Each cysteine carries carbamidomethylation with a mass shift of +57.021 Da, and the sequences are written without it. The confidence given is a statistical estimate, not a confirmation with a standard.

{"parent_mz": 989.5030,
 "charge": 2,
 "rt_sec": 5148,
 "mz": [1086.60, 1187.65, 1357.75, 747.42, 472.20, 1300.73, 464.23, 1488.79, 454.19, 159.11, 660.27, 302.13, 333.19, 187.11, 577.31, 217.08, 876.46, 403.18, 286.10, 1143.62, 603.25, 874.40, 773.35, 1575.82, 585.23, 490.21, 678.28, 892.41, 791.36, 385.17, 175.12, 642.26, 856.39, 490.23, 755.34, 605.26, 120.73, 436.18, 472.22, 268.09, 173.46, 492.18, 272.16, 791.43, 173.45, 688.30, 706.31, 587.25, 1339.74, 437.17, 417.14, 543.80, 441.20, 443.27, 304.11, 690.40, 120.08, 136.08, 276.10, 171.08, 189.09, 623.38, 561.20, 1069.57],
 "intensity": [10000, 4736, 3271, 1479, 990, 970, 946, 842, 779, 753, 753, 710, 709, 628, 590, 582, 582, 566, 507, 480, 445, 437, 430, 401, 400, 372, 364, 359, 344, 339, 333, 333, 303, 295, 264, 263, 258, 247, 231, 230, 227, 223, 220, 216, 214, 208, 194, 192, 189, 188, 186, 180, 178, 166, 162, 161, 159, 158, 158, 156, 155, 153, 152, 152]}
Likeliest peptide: SVDTSMGLTPLEGLIMGTR 0.99
Mods: none
Chemical formula: C83H144N22O29S2
Monoisotopic mass: 1976.9911 Da
Cleavages seen: 15 of 18
Protein: Acetate kinase (ackA, A0AA86ALM5)
Precursor neutral mass: 1976.991 Da
Residues whose order the peaks leave open: S1-V2, P10-L11, G17-T18
Ion assignments: [(159.11, "a2"), (171.08, "int. TS-H2O"), (175.12, "y1"), (187.11, "b2"), (189.09, "int. TS"), (217.08, "int. DT"), (272.16, "int. GLT"), (276.10, "int. SMG"), (286.10, "int. DTS-H2O"), (302.13, "b3"), (304.11, "int. DTS"), (333.19, "y3"), (385.17, "b4-H2O"), (403.18, "b4"), (464.23, "y4"), (472.20, "b5-H2O"), (490.21, "b5"), (543.80, "y10^2"), (577.31, "y5"), (603.25, "b6-H2O"), (623.38, "int. PLEGLI"), (660.27, "b7-H2O"), (678.28, "b7"), (690.40, "y6"), (747.42, "y7"), (773.35, "b8-H2O"), (791.36, "b8"), (874.40, "b9-H2O"), (876.46, "y8"), (892.41, "b9"), (1069.57, "y10-NH3"), (1086.60, "y10"), (1187.65, "y11"), (1300.73, "y12"), (1339.74, "y13-H2O"), (1357.75, "y13"), (1488.79, "y14"), (1575.82, "y15")]

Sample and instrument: The study's record names Sulfurospirillum multivorans and Sulfurospirillum cavolei NBRC 109482. Sample conditions: material: cells; extract: crude extract, short SDS gel cleanup. The protease here was trypsin. Mass spectrometer Orbitrap Fusion, fragmentation HCD.